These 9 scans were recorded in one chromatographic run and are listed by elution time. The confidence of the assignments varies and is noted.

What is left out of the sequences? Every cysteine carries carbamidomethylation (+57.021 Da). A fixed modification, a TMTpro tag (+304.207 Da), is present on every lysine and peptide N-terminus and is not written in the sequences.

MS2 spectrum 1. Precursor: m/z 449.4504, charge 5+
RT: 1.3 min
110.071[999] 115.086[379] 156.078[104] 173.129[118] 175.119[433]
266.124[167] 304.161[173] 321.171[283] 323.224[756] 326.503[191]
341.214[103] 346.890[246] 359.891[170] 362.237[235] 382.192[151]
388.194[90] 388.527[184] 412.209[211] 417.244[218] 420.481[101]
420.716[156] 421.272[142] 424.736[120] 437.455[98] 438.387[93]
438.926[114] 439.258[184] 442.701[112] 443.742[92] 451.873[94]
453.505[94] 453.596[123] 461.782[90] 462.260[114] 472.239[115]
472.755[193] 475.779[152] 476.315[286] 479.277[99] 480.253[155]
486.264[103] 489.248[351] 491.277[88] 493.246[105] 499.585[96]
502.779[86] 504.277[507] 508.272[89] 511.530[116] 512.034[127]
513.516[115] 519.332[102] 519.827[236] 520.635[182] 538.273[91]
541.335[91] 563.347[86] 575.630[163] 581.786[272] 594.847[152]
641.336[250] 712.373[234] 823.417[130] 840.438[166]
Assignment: no reliable match

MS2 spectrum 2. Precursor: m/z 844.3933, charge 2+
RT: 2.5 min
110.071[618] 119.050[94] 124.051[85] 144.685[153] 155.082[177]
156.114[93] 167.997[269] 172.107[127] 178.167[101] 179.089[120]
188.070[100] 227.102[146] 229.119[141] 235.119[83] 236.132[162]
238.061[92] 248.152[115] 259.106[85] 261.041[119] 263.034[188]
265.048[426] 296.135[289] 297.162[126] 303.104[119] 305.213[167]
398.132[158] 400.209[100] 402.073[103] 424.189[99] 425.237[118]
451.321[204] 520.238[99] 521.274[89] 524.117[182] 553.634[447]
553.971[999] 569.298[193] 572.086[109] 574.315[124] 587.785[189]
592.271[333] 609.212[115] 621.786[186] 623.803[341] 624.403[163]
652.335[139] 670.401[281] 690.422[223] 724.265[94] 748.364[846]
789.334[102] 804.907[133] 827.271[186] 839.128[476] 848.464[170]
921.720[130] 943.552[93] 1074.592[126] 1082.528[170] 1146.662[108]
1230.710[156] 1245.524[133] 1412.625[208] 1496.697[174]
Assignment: no confident match

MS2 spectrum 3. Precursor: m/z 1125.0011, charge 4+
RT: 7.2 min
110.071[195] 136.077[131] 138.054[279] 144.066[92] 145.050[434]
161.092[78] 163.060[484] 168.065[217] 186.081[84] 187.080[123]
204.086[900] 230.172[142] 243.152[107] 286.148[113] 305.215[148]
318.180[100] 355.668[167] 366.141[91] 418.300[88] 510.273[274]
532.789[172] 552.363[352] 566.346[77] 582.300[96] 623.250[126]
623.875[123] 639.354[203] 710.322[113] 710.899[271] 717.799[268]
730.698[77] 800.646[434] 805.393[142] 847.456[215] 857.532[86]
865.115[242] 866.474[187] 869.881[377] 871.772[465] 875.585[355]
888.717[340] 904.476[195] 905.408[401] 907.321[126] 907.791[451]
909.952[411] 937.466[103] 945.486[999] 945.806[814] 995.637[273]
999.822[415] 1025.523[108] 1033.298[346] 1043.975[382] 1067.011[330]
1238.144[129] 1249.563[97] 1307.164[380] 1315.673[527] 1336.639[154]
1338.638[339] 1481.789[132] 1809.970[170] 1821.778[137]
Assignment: unassigned

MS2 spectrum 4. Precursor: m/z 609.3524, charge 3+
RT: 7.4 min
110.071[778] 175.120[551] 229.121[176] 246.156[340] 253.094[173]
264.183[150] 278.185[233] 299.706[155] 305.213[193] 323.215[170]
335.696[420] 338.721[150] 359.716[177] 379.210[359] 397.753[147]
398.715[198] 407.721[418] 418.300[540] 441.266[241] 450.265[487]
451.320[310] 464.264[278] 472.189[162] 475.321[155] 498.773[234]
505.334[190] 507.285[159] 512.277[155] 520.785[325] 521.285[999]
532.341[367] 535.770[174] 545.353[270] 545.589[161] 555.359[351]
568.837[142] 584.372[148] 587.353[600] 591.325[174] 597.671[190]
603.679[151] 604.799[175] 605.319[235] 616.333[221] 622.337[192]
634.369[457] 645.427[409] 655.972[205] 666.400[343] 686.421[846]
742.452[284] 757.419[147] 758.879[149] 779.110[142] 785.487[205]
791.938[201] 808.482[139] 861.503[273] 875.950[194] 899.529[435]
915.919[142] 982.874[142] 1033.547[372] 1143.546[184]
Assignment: no reliable match

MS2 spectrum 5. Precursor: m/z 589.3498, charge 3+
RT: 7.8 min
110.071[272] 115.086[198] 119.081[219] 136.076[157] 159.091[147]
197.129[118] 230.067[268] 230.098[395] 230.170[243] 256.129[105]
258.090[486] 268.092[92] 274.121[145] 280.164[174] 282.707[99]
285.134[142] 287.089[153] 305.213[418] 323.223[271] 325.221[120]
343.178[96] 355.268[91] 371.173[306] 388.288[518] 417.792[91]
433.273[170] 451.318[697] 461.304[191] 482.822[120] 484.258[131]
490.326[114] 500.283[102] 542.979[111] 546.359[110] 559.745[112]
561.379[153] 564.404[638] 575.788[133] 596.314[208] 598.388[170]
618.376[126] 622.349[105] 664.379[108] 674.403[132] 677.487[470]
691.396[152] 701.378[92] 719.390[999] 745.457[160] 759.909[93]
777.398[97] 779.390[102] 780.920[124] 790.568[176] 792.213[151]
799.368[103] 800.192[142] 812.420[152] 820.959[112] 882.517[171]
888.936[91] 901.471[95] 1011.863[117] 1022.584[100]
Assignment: no confident match

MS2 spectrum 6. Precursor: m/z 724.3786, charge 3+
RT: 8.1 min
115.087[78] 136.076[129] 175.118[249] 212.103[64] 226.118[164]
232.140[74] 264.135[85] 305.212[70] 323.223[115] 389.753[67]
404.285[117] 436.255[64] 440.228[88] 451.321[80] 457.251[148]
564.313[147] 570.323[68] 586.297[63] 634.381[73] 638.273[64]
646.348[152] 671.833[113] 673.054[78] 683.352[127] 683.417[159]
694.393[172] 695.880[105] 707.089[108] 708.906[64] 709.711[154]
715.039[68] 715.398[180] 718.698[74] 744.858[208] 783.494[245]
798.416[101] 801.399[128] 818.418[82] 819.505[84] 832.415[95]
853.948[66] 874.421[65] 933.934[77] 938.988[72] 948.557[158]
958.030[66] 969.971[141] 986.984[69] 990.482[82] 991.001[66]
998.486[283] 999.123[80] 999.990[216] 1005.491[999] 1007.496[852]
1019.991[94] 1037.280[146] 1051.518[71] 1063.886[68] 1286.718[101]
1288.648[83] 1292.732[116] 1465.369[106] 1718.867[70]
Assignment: unassigned

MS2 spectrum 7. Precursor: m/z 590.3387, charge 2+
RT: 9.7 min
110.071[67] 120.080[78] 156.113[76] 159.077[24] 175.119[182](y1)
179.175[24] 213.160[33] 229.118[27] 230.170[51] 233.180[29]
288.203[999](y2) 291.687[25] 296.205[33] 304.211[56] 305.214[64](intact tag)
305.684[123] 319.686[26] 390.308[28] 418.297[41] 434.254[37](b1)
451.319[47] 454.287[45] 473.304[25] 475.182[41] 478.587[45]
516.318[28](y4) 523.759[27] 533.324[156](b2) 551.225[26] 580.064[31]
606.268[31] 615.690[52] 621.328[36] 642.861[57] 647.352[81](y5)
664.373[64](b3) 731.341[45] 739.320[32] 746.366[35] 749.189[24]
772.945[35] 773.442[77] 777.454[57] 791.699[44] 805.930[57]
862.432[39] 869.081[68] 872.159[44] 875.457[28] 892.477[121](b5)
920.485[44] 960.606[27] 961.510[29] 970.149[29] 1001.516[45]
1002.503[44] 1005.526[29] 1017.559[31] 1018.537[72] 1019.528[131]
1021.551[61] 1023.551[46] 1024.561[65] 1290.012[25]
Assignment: EVMDLLR, probability 0.30; alternatively EVMLDLR, probability 0.05; alternatively something unlisted, probability 0.65

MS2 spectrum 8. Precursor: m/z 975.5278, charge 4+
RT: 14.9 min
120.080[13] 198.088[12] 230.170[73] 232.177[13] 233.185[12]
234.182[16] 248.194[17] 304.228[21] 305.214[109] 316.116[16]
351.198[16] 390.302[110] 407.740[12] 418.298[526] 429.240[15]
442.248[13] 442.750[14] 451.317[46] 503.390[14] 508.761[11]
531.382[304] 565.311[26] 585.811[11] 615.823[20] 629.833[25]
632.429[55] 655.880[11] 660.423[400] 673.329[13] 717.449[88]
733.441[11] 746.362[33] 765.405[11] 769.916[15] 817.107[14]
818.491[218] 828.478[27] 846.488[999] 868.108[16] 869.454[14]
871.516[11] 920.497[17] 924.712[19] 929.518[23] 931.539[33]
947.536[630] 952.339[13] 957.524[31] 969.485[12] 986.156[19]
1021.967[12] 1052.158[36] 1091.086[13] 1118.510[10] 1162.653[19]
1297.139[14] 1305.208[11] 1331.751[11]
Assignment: unknown

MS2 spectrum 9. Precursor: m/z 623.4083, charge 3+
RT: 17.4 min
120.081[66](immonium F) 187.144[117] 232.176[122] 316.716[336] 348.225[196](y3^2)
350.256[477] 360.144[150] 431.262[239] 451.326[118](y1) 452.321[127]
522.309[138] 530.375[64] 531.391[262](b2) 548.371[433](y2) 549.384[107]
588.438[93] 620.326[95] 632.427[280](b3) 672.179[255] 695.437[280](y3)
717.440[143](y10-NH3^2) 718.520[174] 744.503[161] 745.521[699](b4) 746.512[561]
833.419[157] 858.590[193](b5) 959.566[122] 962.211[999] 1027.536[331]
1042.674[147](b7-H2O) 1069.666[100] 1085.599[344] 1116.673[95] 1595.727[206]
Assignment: LITIITTLFPK, probability 0.95
Modified residues: only the fixed ones | Calculated mass: 1867.2044 Da | Share of listed intensity explained: 34%

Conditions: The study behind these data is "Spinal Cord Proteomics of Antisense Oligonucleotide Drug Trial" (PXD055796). The specimen is from Homo sapiens. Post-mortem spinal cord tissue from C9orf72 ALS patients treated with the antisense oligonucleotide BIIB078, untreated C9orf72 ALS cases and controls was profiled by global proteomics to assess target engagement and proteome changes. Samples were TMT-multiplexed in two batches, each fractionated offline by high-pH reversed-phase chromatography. Sample conditions: run type: fraction series; material: spinal cord tissue; extract: high-pH reversed-phase peptide fraction; fraction: 86. Proteolysis was carried out with trypsin. Note that the data were acquired on Orbitrap Astral with HCD fragmentation.